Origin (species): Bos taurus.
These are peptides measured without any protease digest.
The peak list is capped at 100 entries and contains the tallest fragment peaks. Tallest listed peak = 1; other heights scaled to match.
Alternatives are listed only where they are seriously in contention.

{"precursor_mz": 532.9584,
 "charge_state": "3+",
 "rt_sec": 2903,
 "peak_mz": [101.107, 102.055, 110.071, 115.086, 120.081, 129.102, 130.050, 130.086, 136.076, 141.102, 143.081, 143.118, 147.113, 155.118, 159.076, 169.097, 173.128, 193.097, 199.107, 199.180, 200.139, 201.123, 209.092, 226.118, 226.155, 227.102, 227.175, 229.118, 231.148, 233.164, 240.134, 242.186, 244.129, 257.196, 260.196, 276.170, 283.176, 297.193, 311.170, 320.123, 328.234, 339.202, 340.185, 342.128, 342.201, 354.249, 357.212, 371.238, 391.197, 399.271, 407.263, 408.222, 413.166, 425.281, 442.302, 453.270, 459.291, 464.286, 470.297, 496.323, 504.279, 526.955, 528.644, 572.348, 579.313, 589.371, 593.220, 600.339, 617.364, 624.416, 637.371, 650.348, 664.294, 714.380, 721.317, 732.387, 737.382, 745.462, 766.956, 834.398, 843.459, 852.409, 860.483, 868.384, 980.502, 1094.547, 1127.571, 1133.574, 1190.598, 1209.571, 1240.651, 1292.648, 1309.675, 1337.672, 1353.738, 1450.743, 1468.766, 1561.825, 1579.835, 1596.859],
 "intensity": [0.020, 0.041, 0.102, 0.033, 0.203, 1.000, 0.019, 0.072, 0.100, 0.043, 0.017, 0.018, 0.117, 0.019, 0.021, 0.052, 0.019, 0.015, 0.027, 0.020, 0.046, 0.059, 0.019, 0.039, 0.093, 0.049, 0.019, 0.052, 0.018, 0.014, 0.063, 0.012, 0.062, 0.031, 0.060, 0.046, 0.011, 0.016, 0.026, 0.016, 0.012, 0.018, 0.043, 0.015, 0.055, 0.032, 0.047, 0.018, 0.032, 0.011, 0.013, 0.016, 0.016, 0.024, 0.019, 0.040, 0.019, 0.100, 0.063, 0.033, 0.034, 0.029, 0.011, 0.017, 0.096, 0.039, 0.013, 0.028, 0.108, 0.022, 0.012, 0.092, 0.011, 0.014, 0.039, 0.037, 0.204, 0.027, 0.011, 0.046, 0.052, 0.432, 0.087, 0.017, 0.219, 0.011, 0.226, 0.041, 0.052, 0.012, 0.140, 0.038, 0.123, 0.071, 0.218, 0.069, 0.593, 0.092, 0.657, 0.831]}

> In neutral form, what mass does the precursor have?
1595.853 Da, from (m/z − 1.00728) × 3.

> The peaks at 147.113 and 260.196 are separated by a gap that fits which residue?
The observed gap, 113.083, agrees with the residue mass of leucine or isoleucine (L/I), 113.084.

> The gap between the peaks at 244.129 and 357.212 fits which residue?
For a gap of 113.083, the match is leucine or isoleucine (L/I), with residue mass 113.084.

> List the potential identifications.
KDLLFKDSADGFLK
Assignment confidence: confident, 99%

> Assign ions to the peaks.
147.113: y1
260.196: y2
407.263: y3
464.286: y4
579.313: y5
650.348: y6
737.382: y7
852.409: y8
980.502: y9
1127.571: y10
1240.651: y11
1353.738: y12
1468.766: y13
244.129: b2
357.212: b3
470.297: b4
617.364: b5
745.462: b6
860.483: b7
1133.574: b10
1190.598: b11
1337.672: b12
1450.743: b13
129.102: y1-H2O
130.086: y1-NH3
242.186: y2-H2O
834.398: y8-H2O
226.118: b2-H2O
227.102: b2-NH3
339.202: b3-H2O
340.185: b3-NH3
453.270: b4-NH3
600.339: b5-NH3
843.459: b7-NH3
101.107: a1
442.302: a4
589.371: a5
1309.675: a12
526.955: prec-H2O(3+)
1596.859: prec
159.076: int(SA)
199.180: int(LL-CO)
201.123: int(DL-CO)
227.175: int(LL)
229.118: int(DL)
276.170: int(FK)
320.123: int(DGF)
342.201: int(DLL)
391.197: int(FKD)
504.279: int(LFKD)
120.081: imm F

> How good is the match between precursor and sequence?
Calculated m/z: 532.9592; error: -1.6 ppm.

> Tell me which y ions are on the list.
y1, y2, y3, y4, y5, y6, y7, y8, y9, y10, y11, y12 and y13.

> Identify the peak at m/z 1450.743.
The peak at m/z 1450.743 comes from b13, that is, the first 13 residues (KDLLFKDSADGFL), charge 1+.

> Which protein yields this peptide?
Serotransferrin (TF, Q29443), residues 314 to 327.